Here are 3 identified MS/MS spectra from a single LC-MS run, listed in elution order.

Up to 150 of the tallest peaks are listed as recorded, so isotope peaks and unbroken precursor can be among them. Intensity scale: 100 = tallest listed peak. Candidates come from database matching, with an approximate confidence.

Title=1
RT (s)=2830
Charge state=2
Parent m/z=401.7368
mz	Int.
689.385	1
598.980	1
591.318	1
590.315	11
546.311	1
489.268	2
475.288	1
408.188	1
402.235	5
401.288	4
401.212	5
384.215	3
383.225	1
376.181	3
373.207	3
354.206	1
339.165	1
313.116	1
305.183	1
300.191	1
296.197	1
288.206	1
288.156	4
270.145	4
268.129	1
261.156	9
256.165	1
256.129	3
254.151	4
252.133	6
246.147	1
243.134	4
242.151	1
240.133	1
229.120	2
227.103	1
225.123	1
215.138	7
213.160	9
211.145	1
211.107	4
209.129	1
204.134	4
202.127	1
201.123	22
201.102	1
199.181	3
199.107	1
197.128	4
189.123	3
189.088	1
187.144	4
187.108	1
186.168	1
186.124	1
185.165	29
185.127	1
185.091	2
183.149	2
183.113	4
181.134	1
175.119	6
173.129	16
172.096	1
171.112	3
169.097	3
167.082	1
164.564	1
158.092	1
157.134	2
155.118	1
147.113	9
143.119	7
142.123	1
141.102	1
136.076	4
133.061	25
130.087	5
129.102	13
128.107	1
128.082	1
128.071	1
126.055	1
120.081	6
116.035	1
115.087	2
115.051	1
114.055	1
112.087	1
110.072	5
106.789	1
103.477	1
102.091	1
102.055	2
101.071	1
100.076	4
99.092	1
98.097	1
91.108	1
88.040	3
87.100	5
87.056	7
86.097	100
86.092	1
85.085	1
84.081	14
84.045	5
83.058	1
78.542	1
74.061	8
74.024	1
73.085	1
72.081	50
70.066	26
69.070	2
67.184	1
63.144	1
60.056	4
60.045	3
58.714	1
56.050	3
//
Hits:
#1 LVTLDGGK 98%
Error: -0.7 ppm
Fragment annotation:
72.081  V immonium
73.085  V immonium 13C
74.061  T immonium
84.081  K-NH3 immonium
85.085  K-NH3 immonium 13C
86.097  L/I immonium
87.056  internal GG-CO
87.100  L/I immonium 13C
88.040  D immonium
115.051  internal GG
129.102  y1-H2O+
130.087  y1-NH3+
147.113  y1+
173.129  internal VT-CO
183.113  internal VT-H2O
185.165  a2+
186.124  y2-H2O+
186.168  a2+ 13C
187.108  y2-NH3+
187.144  internal TL-CO
197.128  internal TL-H2O
201.123  internal VT
202.127  internal VT 13C
204.134  y2+
213.160  b2+
215.138  internal TL
229.120  internal LD
261.156  y3+
296.197  b3-H2O+
376.181  y4+
489.268  y5+
590.315  y6+
591.318  y6+ 13C
689.385  y7+

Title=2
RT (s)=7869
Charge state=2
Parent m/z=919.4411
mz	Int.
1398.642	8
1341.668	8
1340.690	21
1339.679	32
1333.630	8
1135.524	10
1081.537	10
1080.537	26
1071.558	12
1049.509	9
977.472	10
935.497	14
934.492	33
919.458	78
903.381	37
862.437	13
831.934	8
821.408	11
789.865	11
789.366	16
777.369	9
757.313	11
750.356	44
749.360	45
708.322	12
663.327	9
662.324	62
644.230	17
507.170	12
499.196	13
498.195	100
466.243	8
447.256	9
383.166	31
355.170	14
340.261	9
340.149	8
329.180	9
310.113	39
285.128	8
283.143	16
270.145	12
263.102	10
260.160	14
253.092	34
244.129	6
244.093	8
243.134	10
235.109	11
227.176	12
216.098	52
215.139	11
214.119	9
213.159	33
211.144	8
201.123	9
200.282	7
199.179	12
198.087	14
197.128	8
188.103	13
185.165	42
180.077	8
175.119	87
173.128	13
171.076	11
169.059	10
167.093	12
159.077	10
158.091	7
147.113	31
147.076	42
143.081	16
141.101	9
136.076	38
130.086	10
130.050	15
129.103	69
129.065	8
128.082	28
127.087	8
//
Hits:
#1 STGHDPIIIHFDEDIQ picked at isotope +1 99%
Fragment annotation:
129.065  y1-H2O+
130.050  y1-NH3+
147.076  y1+
171.076  b2-H2O+
243.134  y2-NH3+
260.160  y2+
310.113  internal GHD
340.261  internal III
355.170  a4+
383.166  b4+
498.195  b5+
499.196  b5+ 13C
507.170  internal FDED
708.322  b7+
789.366  b14++
789.865  b14++ 13C
821.408  b8+
903.381  y7+
934.492  b9+
935.497  b9+ 13C
1071.558  b10+
1333.630  b12+
1339.679  y11+
1340.690  y11+ 13C

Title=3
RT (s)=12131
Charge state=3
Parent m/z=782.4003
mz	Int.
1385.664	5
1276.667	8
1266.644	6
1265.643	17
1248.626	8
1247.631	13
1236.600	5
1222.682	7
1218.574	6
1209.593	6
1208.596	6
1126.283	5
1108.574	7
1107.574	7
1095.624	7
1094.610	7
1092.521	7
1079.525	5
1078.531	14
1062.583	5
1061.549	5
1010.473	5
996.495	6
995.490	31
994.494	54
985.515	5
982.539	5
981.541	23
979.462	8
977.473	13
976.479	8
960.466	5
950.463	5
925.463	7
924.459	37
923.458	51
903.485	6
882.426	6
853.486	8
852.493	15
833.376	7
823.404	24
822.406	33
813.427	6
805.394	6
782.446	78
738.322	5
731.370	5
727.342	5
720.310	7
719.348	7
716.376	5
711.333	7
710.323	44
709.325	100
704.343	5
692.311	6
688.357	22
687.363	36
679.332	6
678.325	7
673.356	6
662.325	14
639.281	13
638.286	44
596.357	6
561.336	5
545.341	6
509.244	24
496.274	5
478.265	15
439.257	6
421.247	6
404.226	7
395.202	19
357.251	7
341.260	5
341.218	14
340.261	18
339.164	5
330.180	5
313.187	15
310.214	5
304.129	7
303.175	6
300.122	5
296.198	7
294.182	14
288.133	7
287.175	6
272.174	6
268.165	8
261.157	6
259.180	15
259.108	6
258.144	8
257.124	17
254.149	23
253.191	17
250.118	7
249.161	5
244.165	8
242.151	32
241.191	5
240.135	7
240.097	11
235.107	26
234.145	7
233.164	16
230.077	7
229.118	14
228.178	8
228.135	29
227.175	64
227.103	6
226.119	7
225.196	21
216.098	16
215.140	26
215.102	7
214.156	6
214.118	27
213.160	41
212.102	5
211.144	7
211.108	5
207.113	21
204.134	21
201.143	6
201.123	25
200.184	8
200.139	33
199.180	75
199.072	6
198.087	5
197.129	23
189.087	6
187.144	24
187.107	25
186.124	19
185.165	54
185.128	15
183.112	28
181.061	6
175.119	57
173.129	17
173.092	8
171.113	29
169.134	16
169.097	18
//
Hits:
#1 FSSETWLQVGTLATLAENGYR picked at isotope +2 99%
Fragment annotation:
175.119  y1+
207.113  a2+
235.107  b2+
240.135  internal VGT-H2O
258.144  internal VGT
304.129  b3-H2O+
341.218  internal LQV
395.202  y3+
509.244  y4+
638.286  y5+
709.325  y6+
710.323  y6+ 13C
822.406  y7+
823.404  y7+ 13C
833.376  b7-H2O+
923.458  y8+
924.459  y8+ 13C
925.463  y8+ 13C2
976.479  y9-H2O+
977.473  y9-NH3+
994.494  y9+
995.490  y9+ 13C
996.495  y9+ 13C2
1107.574  y10+
1108.574  y10+ 13C
1218.574  b11-H2O+
1247.631  y12-H2O+
1248.626  y12-H2O+ 13C
1265.643  y12+
1266.644  y12+ 13C

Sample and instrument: Organism: Taeniopygia guttata. The study characterises the germline-restricted chromosome (GRC) of the zebra finch and tests whether GRC-linked gene paralogs are translated. Testes from seven males and ovaries from two females were analysed by gel-fractionated shotgun proteomics, searching for peptides specific to GRC-linked versus autosomal paralogs. Sample details: run type: fraction series; extract: RIPA buffer protein extract, SDS-PAGE in-gel tryptic digest. Proteolysis was carried out with trypsin. Instrument used: Q Exactive. Fragmentation used: HCD.